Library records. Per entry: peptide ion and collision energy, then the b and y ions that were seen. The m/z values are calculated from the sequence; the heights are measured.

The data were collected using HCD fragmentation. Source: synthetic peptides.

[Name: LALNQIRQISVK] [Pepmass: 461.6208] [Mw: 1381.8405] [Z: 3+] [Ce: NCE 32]
147.113: 28 = y1
185.128: 26 = b2
246.181: 12 = y2
333.213: 13 = y3
365.732: 1 = y6(2+)
422.274: 2 = y7(2+)
446.297: 2 = y4
469.283: 2 = b8(2+)
486.303: 7 = y8(2+)
540.314: 1 = b5
543.325: 38 = y9(2+)
574.356: 2 = y5
599.867: 94 = y10(2+)
635.385: 100 = y11(2+)
730.457: 7 = y6
843.541: 6 = y7
937.558: 6 = b8
971.600: 6 = y8
1085.643: 5 = y9

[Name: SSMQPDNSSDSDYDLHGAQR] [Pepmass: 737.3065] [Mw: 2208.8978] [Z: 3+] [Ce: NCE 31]
175.071: 10 = b2
175.119: 10 = y1
284.651: 5 = y5(2+)
303.178: 7 = y2
306.112: 8 = b3
341.193: 5 = y6(2+)
374.215: 7 = y3
431.236: 51 = y4
434.170: 10 = b4
480.238: 10 = y8(2+)
568.295: 32 = y5
581.268: 5 = y10(2+)
638.781: 4 = y11(2+)
681.379: 26 = y6
725.813: 12 = y13(2+)
782.835: 17 = y14(2+)
796.406: 16 = y7
840.348: 13 = y15(2+)
888.875: 100 = y16(2+)
959.469: 18 = y8
1074.496: 9 = y9
1161.528: 18 = y10
1276.555: 12 = y11
1363.587: 10 = y12
1450.619: 6 = y13
1564.662: 3 = y14
1679.689: 2 = y15

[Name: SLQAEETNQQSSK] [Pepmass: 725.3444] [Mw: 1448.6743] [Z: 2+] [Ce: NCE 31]
147.113: 11 = y1
201.123: 45 = b2
234.145: 15 = y2
321.177: 30 = y3
329.182: 45 = b3
400.219: 22 = b4
449.235: 19 = y4
529.262: 6 = b5
577.294: 14 = y5
625.286: 7 = y11(2+)
658.304: 3 = b6
691.337: 31 = y6
759.352: 3 = b7
792.385: 58 = y7
921.427: 63 = y8
1001.453: 2 = b9
1050.470: 67 = y9
1121.507: 100 = y10
1249.566: 16 = y11

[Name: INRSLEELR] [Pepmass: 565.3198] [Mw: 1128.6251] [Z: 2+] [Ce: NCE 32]
175.119: 44 = y1
228.134: 5 = b2
288.203: 100 = y2
384.235: 9 = b3
417.246: 15 = y3
421.722: 4 = b7(2+)
451.756: 6 = y7(2+)
471.267: 3 = b4
508.778: 6 = y8(2+)
546.288: 7 = y4
584.352: 4 = b5
659.372: 7 = y5
713.394: 22 = b6
746.404: 24 = y6
842.437: 75 = b7
955.521: 12 = b8

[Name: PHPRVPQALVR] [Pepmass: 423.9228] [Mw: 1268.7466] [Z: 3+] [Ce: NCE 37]
175.119: 21 = y1
235.119: 38 = b2
274.187: 2 = y2
342.214: 2 = y6(2+)
387.271: 2 = y3
458.309: 5 = y4
469.798: 5 = y8(2+)
518.325: 100 = y9(2+)
586.367: 3 = y5
586.854: 9 = y10(2+)
683.420: 29 = y6
782.488: 14 = y7

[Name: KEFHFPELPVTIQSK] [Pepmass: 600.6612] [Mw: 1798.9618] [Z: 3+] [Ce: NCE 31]
147.113: 3 = y1
234.145: 7 = y2
271.640: 2 = b4(2+)
345.174: 11 = b5(2+)
362.203: 13 = y3
386.732: 59 = y7(2+)
393.700: 5 = b6(2+)
405.213: 2 = b3
443.274: 4 = y8(2+)
458.222: 34 = b7(2+)
475.287: 9 = y4
514.764: 27 = b8(2+)
542.272: 22 = b4
556.322: 8 = y10(2+)
563.290: 7 = b9(2+)
576.335: 43 = y5
612.824: 2 = b10(2+)
629.856: 2 = y11(2+)
663.348: 2 = b11(2+)
675.404: 21 = y6
689.341: 32 = b5
772.456: 100 = y7
786.393: 2 = b6
885.540: 9 = y8
915.436: 21 = b7
1014.583: 3 = y9
1028.520: 24 = b8
1111.636: 7 = y10

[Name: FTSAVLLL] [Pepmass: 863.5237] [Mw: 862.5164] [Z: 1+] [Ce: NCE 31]
245.186: 24 = y2
249.123: 44 = b2
336.155: 15 = b3
358.270: 7 = y3
407.193: 100 = b4
506.261: 83 = b5
619.345: 76 = b6
732.429: 11 = b7

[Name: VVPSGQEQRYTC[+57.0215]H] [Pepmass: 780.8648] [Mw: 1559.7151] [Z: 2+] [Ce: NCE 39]
156.077: 100 = y1
199.144: 7 = b2
316.107: 17 = y2
417.155: 7 = y3
580.218: 4 = y4
589.754: 4 = y9(2+)
633.270: 6 = y10(2+)
681.796: 16 = y11(2+)
736.320: 7 = y5
864.378: 15 = y6
993.421: 9 = y7
1121.479: 2 = y8
1178.501: 14 = y9
1265.533: 22 = y10
1362.586: 25 = y11

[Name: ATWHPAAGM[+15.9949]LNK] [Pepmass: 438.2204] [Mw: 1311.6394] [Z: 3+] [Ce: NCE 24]
147.113: 6 = y1
173.092: 28 = b2
261.156: 3 = y2
297.145: 2 = b5(2+)
332.664: 2 = b6(2+)
359.171: 1 = b3
374.240: 3 = y3
409.215: 22 = y8(2+)
477.745: 25 = y9(2+)
496.230: 3 = b4
521.275: 3 = y4
570.785: 88 = y10(2+)
578.297: 8 = y5
621.308: 70 = y11(2+)
649.334: 9 = y6
664.320: 2 = b6
720.371: 5 = y7
817.424: 100 = y8
939.414: 1 = b9
954.483: 1 = y9

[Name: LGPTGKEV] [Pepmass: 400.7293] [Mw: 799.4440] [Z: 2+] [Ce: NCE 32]
118.086: 12 = y1
171.113: 29 = b2
247.129: 3 = y2
267.150: 1 = y5(2+)
315.676: 100 = y6(2+)
344.187: 4 = y7(2+)
375.224: 13 = y3
432.245: 32 = y4
533.293: 51 = y5
630.346: 21 = y6
683.372: 2 = b7
687.367: 39 = y7

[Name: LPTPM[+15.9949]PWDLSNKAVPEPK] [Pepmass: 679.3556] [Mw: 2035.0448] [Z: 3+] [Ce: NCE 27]
147.113: 10 = y1
211.144: 25 = b2
244.166: 100 = y2
312.192: 30 = b3
441.756: 5 = y8(2+)
470.261: 35 = y4
485.272: 5 = y9(2+)
541.814: 40 = y10(2+)
556.280: 10 = b5
569.329: 10 = y5
640.366: 25 = y6
734.369: 15 = b13(2+)
740.893: 50 = y13(2+)
768.461: 5 = y7
783.903: 20 = b14(2+)
814.411: 5 = y14(2+)
862.937: 100 = y15(2+)
896.951: 45 = b16(2+)
913.461: 35 = y16(2+)
954.439: 25 = b8
961.988: 25 = y17(2+)
969.536: 10 = y9
1067.523: 5 = b9
1480.779: 10 = y13

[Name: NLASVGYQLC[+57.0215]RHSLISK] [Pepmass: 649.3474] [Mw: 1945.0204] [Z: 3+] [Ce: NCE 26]
228.134: 15 = b2
299.171: 6 = b3
702.874: 3 = y11(2+)
731.385: 21 = y12(2+)
780.919: 11 = y13(2+)
824.435: 41 = y14(2+)
859.954: 100 = y15(2+)
916.496: 2 = y16(2+)

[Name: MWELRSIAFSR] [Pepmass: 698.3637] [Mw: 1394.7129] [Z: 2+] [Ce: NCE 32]
175.119: 54 = y1
262.151: 6 = y2
318.127: 34 = b2
409.219: 7 = y3
418.741: 4 = y7(2+)
447.170: 22 = b3
475.283: 100 = y8(2+)
480.257: 14 = y4
494.258: 3 = b8(2+)
539.804: 4 = y9(2+)
593.341: 10 = y5
632.844: 7 = y10(2+)
680.373: 41 = y6
716.355: 11 = b5
803.387: 4 = b6
916.471: 7 = b7
987.508: 18 = b8
1134.576: 15 = b9
1221.609: 21 = b10

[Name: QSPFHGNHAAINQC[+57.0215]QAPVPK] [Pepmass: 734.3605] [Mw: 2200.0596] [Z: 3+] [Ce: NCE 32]
147.113: 12 = y1
216.098: 11 = b2
244.166: 100 = y2
343.234: 2 = y3
440.287: 20 = y4
453.204: 7 = b8(2+)
488.723: 11 = b9(2+)
511.324: 11 = y5
521.261: 2 = y9(2+)
524.241: 12 = b10(2+)
580.783: 3 = b11(2+)
637.805: 5 = b12(2+)
639.382: 5 = y6
781.849: 5 = b14(2+)
799.413: 17 = y7
802.902: 2 = y15(2+)
871.431: 9 = y16(2+)
881.397: 7 = b16(2+)
927.472: 12 = y8
993.492: 18 = y18(2+)
1037.008: 2 = y19(2+)
1041.515: 30 = y9
1154.599: 12 = y10
1225.636: 12 = y11